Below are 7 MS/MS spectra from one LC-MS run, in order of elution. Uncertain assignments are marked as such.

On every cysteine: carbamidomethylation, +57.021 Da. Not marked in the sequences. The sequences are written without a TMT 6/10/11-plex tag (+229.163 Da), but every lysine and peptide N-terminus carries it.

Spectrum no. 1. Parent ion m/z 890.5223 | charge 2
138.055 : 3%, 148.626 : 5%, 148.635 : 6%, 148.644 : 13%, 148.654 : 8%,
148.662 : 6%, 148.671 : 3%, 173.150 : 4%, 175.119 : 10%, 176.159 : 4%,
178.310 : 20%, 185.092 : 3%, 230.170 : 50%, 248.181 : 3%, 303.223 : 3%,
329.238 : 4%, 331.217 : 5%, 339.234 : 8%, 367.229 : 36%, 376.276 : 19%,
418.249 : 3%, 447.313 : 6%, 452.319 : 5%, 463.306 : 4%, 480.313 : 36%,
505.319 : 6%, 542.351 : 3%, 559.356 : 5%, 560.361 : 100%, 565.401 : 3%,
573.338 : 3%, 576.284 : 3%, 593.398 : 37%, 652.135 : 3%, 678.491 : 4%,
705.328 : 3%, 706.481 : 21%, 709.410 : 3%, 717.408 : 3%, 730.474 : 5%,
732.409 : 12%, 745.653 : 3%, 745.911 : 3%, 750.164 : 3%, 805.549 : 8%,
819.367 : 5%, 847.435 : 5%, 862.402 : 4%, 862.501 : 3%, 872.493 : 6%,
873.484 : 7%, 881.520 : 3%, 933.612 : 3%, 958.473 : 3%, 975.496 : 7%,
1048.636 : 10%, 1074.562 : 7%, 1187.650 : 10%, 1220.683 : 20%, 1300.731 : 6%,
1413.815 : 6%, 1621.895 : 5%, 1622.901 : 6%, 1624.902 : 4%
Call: HLIIVQDGDPSK
Match confidence: very high
Peaks accounted for:
138.055 : 3% = ?, 148.626 : 5% = ?, 148.635 : 6% = ?, 148.644 : 13% = ?, 148.654 : 8% = ?,
148.662 : 6% = ?, 148.671 : 3% = ?, 173.150 : 4% = ?, 175.119 : 10% = ?, 176.159 : 4% = ?,
178.310 : 20% = ?, 185.092 : 3% = internal PS, 230.170 : 50% = whole tag, 248.181 : 3% = ?, 303.223 : 3% = ?,
329.238 : 4% = ?, 331.217 : 5% = ?, 339.234 : 8% = a1, 367.229 : 36% = b1, 376.276 : 19% = y1,
418.249 : 3% = ?, 447.313 : 6% = ?, 452.319 : 5% = a2, 463.306 : 4% = y2, 480.313 : 36% = b2,
505.319 : 6% = ?, 542.351 : 3% = y3-18, 559.356 : 5% = ?, 560.361 : 100% = y3, 565.401 : 3% = a3,
573.338 : 3% = ?, 576.284 : 3% = ?, 593.398 : 37% = b3, 652.135 : 3% = ?, 678.491 : 4% = a4,
705.328 : 3% = ?, 706.481 : 21% = b4, 709.410 : 3% = ?, 717.408 : 3% = ?, 730.474 : 5% = ?,
732.409 : 12% = y5, 745.653 : 3% = ?, 745.911 : 3% = ?, 750.164 : 3% = ?, 805.549 : 8% = b5,
819.367 : 5% = ?, 847.435 : 5% = y6, 862.402 : 4% = ?, 862.501 : 3% = ?, 872.493 : 6% = ?,
873.484 : 7% = ?, 881.520 : 3% = p-18(2+), 933.612 : 3% = b6, 958.473 : 3% = y7-17, 975.496 : 7% = y7,
1048.636 : 10% = b7, 1074.562 : 7% = y8, 1187.650 : 10% = y9, 1220.683 : 20% = b9, 1300.731 : 6% = y10,
1413.815 : 6% = y11, 1621.895 : 5% = ?, 1622.901 : 6% = ?, 1624.902 : 4% = ?

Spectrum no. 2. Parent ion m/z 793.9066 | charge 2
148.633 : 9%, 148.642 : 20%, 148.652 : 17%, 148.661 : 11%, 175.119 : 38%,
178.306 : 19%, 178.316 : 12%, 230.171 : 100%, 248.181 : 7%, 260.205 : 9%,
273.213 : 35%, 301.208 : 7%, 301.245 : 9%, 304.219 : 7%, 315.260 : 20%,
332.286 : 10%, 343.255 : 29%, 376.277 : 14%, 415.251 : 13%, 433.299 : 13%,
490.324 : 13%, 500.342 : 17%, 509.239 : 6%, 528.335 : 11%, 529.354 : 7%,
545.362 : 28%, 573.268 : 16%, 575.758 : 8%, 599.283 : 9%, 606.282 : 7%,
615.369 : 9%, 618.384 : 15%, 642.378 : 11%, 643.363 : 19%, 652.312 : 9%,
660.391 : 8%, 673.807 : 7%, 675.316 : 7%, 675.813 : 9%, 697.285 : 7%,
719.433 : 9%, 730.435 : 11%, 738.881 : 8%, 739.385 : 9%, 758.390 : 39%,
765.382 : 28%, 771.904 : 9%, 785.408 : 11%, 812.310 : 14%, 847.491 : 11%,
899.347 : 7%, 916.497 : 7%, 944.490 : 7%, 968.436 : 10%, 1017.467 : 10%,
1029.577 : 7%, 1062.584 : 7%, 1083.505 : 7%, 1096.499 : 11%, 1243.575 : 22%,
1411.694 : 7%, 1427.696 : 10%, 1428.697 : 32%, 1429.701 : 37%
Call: LFQTQSQYADR selected as M+1
Match confidence: high
Peaks accounted for:
148.633 : 9% = ?, 148.642 : 20% = ?, 148.652 : 17% = ?, 148.661 : 11% = ?, 175.119 : 38% = y1,
178.306 : 19% = ?, 178.316 : 12% = ?, 230.171 : 100% = whole tag, 248.181 : 7% = ?, 260.205 : 9% = ?,
273.213 : 35% = ?, 301.208 : 7% = ?, 301.245 : 9% = ?, 304.219 : 7% = ?, 315.260 : 20% = a1,
332.286 : 10% = ?, 343.255 : 29% = b1, 376.277 : 14% = ?, 415.251 : 13% = ?, 433.299 : 13% = ?,
490.324 : 13% = b2, 500.342 : 17% = ?, 509.239 : 6% = ?, 528.335 : 11% = ?, 529.354 : 7% = ?,
545.362 : 28% = ?, 573.268 : 16% = ?, 575.758 : 8% = ?, 599.283 : 9% = ?, 606.282 : 7% = ?,
615.369 : 9% = ?, 618.384 : 15% = b3, 642.378 : 11% = ?, 643.363 : 19% = ?, 652.312 : 9% = y5,
660.391 : 8% = ?, 673.807 : 7% = ?, 675.316 : 7% = ?, 675.813 : 9% = ?, 697.285 : 7% = ?,
719.433 : 9% = b4, 730.435 : 11% = ?, 738.881 : 8% = ?, 739.385 : 9% = ?, 758.390 : 39% = ?,
765.382 : 28% = ?, 771.904 : 9% = ?, 785.408 : 11% = ?, 812.310 : 14% = ?, 847.491 : 11% = b5,
899.347 : 7% = ?, 916.497 : 7% = ?, 944.490 : 7% = ?, 968.436 : 10% = y8, 1017.467 : 10% = ?,
1029.577 : 7% = ?, 1062.584 : 7% = b7, 1083.505 : 7% = ?, 1096.499 : 11% = y9, 1243.575 : 22% = y10,
1411.694 : 7% = b10, 1427.696 : 10% = ?, 1428.697 : 32% = ?, 1429.701 : 37% = ?

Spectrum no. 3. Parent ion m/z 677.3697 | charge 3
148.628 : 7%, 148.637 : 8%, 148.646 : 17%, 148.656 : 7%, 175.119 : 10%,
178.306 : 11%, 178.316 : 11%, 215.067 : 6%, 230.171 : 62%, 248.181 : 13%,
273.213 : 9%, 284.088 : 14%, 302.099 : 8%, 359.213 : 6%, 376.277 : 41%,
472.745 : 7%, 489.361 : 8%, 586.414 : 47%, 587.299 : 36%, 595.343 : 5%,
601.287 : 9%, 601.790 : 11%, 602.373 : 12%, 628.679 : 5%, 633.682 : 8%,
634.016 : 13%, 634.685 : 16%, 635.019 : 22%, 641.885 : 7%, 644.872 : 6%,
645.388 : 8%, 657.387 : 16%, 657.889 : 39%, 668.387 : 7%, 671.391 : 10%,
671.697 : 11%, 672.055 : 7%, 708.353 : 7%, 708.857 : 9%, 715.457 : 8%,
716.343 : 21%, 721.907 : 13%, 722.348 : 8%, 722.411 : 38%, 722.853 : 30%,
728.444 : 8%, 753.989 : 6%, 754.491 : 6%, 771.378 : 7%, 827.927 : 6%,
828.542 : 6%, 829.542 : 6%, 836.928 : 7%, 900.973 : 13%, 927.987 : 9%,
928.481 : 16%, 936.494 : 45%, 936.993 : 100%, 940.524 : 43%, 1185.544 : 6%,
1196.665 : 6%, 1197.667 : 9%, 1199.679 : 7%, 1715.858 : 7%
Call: GNADEAREELEPLK selected as M+1
Match confidence: high
Peaks accounted for:
148.628 : 7% = ?, 148.637 : 8% = ?, 148.646 : 17% = ?, 148.656 : 7% = ?, 175.119 : 10% = ?,
178.306 : 11% = ?, 178.316 : 11% = ?, 215.067 : 6% = ?, 230.171 : 62% = whole tag, 248.181 : 13% = ?,
273.213 : 9% = ?, 284.088 : 14% = ?, 302.099 : 8% = ?, 359.213 : 6% = ?, 376.277 : 41% = y1,
472.745 : 7% = ?, 489.361 : 8% = y2, 586.414 : 47% = y3, 587.299 : 36% = b4, 595.343 : 5% = ?,
601.287 : 9% = b9(2+), 601.790 : 11% = b9(2+) isotope, 602.373 : 12% = ?, 628.679 : 5% = ?, 633.682 : 8% = ?,
634.016 : 13% = ?, 634.685 : 16% = ?, 635.019 : 22% = ?, 641.885 : 7% = ?, 644.872 : 6% = ?,
645.388 : 8% = ?, 657.387 : 16% = y9(2+), 657.889 : 39% = y9(2+) isotope, 668.387 : 7% = ?, 671.391 : 10% = ?,
671.697 : 11% = ?, 672.055 : 7% = ?, 708.353 : 7% = ?, 708.857 : 9% = ?, 715.457 : 8% = y4,
716.343 : 21% = b5, 721.907 : 13% = y10(2+), 722.348 : 8% = b11(2+), 722.411 : 38% = y10(2+) isotope, 722.853 : 30% = b11(2+) isotope,
728.444 : 8% = ?, 753.989 : 6% = ?, 754.491 : 6% = ?, 771.378 : 7% = ?, 827.927 : 6% = ?,
828.542 : 6% = y5, 829.542 : 6% = y5 isotope, 836.928 : 7% = ?, 900.973 : 13% = ?, 927.987 : 9% = ?,
928.481 : 16% = ?, 936.494 : 45% = ?, 936.993 : 100% = ?, 940.524 : 43% = ?, 1185.544 : 6% = ?,
1196.665 : 6% = ?, 1197.667 : 9% = ?, 1199.679 : 7% = ?, 1715.858 : 7% = ?

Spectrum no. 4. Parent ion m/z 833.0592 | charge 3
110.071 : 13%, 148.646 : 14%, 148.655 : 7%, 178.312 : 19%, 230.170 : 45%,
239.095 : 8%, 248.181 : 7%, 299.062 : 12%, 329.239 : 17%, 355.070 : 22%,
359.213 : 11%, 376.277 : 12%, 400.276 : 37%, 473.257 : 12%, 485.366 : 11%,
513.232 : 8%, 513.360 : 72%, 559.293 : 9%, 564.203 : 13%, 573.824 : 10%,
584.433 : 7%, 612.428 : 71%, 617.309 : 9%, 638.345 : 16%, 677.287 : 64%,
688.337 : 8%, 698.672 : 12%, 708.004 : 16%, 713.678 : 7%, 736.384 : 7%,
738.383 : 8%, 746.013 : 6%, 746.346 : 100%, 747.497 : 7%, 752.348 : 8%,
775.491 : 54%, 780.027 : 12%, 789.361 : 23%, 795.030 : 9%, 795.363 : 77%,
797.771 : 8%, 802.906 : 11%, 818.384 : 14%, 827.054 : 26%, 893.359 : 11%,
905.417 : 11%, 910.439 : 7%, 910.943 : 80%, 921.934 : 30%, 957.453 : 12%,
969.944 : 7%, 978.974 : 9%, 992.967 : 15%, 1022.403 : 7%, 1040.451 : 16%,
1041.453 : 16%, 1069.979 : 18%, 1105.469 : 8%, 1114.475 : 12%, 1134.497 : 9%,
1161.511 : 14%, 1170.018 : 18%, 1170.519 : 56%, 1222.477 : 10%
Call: unknown

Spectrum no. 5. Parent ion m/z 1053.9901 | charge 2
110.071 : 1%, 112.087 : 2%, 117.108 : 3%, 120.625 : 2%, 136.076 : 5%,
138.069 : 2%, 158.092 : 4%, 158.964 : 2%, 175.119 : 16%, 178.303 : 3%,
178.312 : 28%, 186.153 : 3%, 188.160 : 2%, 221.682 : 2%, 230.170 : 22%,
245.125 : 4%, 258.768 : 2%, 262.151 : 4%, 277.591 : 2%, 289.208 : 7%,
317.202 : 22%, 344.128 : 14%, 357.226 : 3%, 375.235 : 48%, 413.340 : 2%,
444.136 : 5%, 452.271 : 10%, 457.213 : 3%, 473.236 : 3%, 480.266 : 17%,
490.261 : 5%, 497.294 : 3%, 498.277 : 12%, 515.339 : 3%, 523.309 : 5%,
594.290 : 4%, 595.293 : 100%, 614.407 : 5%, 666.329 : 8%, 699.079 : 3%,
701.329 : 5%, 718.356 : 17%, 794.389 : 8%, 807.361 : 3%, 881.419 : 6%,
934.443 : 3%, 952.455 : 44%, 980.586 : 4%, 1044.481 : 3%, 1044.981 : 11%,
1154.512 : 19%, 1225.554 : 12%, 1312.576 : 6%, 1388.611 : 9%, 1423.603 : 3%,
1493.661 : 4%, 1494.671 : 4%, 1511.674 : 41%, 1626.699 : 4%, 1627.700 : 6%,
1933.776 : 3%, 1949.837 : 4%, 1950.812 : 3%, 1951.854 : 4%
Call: SYN[Deamidated]AQSASDAYPMDISR selected as M+1
Match confidence: high
Peaks accounted for:
110.071 : 1% = ?, 112.087 : 2% = imm R-17, 117.108 : 3% = ?, 120.625 : 2% = ?, 136.076 : 5% = imm Y,
138.069 : 2% = ?, 158.092 : 4% = y1-17, 158.964 : 2% = ?, 175.119 : 16% = y1, 178.303 : 3% = ?,
178.312 : 28% = ?, 186.153 : 3% = ?, 188.160 : 2% = ?, 221.682 : 2% = ?, 230.170 : 22% = whole tag,
245.125 : 4% = y2-17, 258.768 : 2% = ?, 262.151 : 4% = y2, 277.591 : 2% = ?, 289.208 : 7% = a1,
317.202 : 22% = b1, 344.128 : 14% = internal PMD, 357.226 : 3% = y3-18, 375.235 : 48% = y3, 413.340 : 2% = ?,
444.136 : 5% = ?, 452.271 : 10% = a2, 457.213 : 3% = internal PMDI, 473.236 : 3% = y4-17, 480.266 : 17% = b2,
490.261 : 5% = y4, 497.294 : 3% = ?, 498.277 : 12% = ?, 515.339 : 3% = ?, 523.309 : 5% = ?,
594.290 : 4% = ?, 595.293 : 100% = b3, 614.407 : 5% = ?, 666.329 : 8% = b4, 699.079 : 3% = ?,
701.329 : 5% = y6-17, 718.356 : 17% = y6, 794.389 : 8% = b5, 807.361 : 3% = ?, 881.419 : 6% = b6,
934.443 : 3% = b7-18, 952.455 : 44% = b7, 980.586 : 4% = ?, 1044.481 : 3% = p-18(2+), 1044.981 : 11% = p-17(2+),
1154.512 : 19% = b9, 1225.554 : 12% = b10, 1312.576 : 6% = y12, 1388.611 : 9% = b11, 1423.603 : 3% = y13-17,
1493.661 : 4% = y14-18, 1494.671 : 4% = y14-18 isotope, 1511.674 : 41% = y14, 1626.699 : 4% = y15, 1627.700 : 6% = y15 isotope,
1933.776 : 3% = ?, 1949.837 : 4% = ?, 1950.812 : 3% = ?, 1951.854 : 4% = ?

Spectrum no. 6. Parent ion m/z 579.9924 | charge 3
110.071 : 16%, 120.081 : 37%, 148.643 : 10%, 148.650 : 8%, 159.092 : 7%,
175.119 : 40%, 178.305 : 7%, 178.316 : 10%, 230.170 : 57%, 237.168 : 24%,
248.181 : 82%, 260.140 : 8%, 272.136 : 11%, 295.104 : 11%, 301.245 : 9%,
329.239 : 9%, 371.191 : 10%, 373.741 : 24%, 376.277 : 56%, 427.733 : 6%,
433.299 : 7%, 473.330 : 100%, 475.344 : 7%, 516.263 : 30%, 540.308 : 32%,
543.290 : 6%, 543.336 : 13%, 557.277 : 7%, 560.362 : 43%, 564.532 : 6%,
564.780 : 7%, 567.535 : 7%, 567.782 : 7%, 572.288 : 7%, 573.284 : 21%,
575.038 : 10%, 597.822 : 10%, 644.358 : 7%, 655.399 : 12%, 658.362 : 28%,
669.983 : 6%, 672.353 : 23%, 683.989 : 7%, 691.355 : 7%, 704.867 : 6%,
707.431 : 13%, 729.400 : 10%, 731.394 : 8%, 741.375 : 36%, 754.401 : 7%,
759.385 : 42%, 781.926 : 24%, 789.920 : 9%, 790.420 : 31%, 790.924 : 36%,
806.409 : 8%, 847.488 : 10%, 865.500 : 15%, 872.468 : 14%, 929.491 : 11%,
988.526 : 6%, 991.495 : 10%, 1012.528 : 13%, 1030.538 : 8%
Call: VVDDAFDKVDR selected as M+1
Match confidence: very high
Peaks accounted for:
110.071 : 16% = ?, 120.081 : 37% = imm F, 148.643 : 10% = ?, 148.650 : 8% = ?, 159.092 : 7% = ?,
175.119 : 40% = y1, 178.305 : 7% = ?, 178.316 : 10% = ?, 230.170 : 57% = whole tag, 237.168 : 24% = ?,
248.181 : 82% = ?, 260.140 : 8% = ?, 272.136 : 11% = y2-18, 295.104 : 11% = ?, 301.245 : 9% = a1,
329.239 : 9% = b1, 371.191 : 10% = ?, 373.741 : 24% = y4(2+), 376.277 : 56% = ?, 427.733 : 6% = ?,
433.299 : 7% = ?, 473.330 : 100% = ?, 475.344 : 7% = ?, 516.263 : 30% = ?, 540.308 : 32% = y7(2+),
543.290 : 6% = ?, 543.336 : 13% = b3, 557.277 : 7% = ?, 560.362 : 43% = ?, 564.532 : 6% = ?,
564.780 : 7% = ?, 567.535 : 7% = ?, 567.782 : 7% = ?, 572.288 : 7% = ?, 573.284 : 21% = ?,
575.038 : 10% = ?, 597.822 : 10% = y8(2+), 644.358 : 7% = ?, 655.399 : 12% = ?, 658.362 : 28% = b4,
669.983 : 6% = ?, 672.353 : 23% = ?, 683.989 : 7% = ?, 691.355 : 7% = ?, 704.867 : 6% = y10(2+),
707.431 : 13% = ?, 729.400 : 10% = b5, 731.394 : 8% = ?, 741.375 : 36% = ?, 754.401 : 7% = ?,
759.385 : 42% = ?, 781.926 : 24% = b10(2+), 789.920 : 9% = ?, 790.420 : 31% = ?, 790.924 : 36% = ?,
806.409 : 8% = ?, 847.488 : 10% = ?, 865.500 : 15% = ?, 872.468 : 14% = ?, 929.491 : 11% = ?,
988.526 : 6% = ?, 991.495 : 10% = b7, 1012.528 : 13% = ?, 1030.538 : 8% = ?

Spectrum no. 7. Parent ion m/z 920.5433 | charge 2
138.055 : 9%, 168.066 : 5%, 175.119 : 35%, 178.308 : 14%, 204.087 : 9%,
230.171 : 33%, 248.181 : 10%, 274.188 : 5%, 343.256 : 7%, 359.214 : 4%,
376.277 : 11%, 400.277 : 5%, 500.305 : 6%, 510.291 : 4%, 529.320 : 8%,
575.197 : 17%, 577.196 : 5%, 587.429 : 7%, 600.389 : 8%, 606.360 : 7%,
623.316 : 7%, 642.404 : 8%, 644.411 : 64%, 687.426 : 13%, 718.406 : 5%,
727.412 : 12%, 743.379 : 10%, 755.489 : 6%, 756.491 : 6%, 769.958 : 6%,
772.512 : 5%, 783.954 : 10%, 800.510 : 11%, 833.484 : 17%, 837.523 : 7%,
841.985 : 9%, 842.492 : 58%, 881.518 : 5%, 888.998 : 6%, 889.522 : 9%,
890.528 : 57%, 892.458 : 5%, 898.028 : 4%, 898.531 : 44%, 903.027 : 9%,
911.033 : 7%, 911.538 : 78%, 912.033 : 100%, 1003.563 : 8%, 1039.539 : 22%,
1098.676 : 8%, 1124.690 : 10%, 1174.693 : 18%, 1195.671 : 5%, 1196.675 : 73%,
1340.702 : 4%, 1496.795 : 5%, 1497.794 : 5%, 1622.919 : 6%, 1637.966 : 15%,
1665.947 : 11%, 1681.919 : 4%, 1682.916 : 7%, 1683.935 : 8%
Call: KVEMLDGVTIVR and a sodium ion in place of a proton (+21.982 Da), position not fixed by the fragments
Match confidence: high
Peaks accounted for:
138.055 : 9% = ?, 168.066 : 5% = ?, 175.119 : 35% = y1, 178.308 : 14% = ?, 204.087 : 9% = ?,
230.171 : 33% = whole tag, 248.181 : 10% = ?, 274.188 : 5% = y2, 343.256 : 7% = ?, 359.214 : 4% = ?,
376.277 : 11% = ?, 400.277 : 5% = ?, 500.305 : 6% = ?, 510.291 : 4% = ?, 529.320 : 8% = ?,
575.197 : 17% = ?, 577.196 : 5% = ?, 587.429 : 7% = b1, 600.389 : 8% = ?, 606.360 : 7% = ?,
623.316 : 7% = ?, 642.404 : 8% = ?, 644.411 : 64% = y6, 687.426 : 13% = ?, 718.406 : 5% = b9-18(2+),
727.412 : 12% = b9(2+), 743.379 : 10% = ?, 755.489 : 6% = ?, 756.491 : 6% = ?, 769.958 : 6% = ?,
772.512 : 5% = ?, 783.954 : 10% = b10(2+), 800.510 : 11% = ?, 833.484 : 17% = b11(2+), 837.523 : 7% = b3,
841.985 : 9% = ?, 842.492 : 58% = ?, 881.518 : 5% = ?, 888.998 : 6% = ?, 889.522 : 9% = ?,
890.528 : 57% = ?, 892.458 : 5% = ?, 898.028 : 4% = ?, 898.531 : 44% = ?, 903.027 : 9% = ?,
911.033 : 7% = ?, 911.538 : 78% = p-18(2+), 912.033 : 100% = p-17(2+), 1003.563 : 8% = y9, 1039.539 : 22% = ?,
1098.676 : 8% = ?, 1124.690 : 10% = ?, 1174.693 : 18% = ?, 1195.671 : 5% = ?, 1196.675 : 73% = b6,
1340.702 : 4% = ?, 1496.795 : 5% = ?, 1497.794 : 5% = ?, 1622.919 : 6% = ?, 1637.966 : 15% = ?,
1665.947 : 11% = ?, 1681.919 : 4% = ?, 1682.916 : 7% = ?, 1683.935 : 8% = ?

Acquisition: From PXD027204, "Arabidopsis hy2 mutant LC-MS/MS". The biological material was derived from Arabidopsis thaliana. Recorded for this sample: strain: Col-4; material: seedlings; genotype: wild type; medium: half-strength Murashige and Skoog, 1% sucrose, agar; fraction: 5. Proteins were proteolysed with trypsin. The instrument was Orbitrap Fusion Lumos, and the fragmentation method was HCD.